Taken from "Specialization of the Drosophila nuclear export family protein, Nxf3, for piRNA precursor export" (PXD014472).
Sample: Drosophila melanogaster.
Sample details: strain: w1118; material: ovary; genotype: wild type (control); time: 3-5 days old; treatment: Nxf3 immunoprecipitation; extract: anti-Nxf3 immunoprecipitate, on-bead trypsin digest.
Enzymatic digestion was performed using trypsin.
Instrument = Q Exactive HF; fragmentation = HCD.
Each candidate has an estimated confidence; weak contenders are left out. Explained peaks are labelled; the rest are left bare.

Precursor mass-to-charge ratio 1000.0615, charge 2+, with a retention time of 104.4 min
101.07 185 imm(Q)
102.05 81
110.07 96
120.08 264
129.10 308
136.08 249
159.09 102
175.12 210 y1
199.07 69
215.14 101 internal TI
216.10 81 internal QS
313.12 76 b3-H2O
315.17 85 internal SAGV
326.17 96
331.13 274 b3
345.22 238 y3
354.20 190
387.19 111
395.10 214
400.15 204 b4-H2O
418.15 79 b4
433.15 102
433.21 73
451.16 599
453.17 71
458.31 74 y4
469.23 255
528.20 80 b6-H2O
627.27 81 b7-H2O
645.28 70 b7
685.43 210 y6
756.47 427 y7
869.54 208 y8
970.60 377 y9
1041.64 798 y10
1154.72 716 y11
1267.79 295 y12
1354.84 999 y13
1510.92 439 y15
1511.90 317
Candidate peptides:
1. SDQSAGVSLIATIANILGLR: 0.98
Modified residues: none
Elemental formula: C86H151N25O29
Calculated monoisotopic mass: 1998.1110 Da
Bonds covered: 14 of 19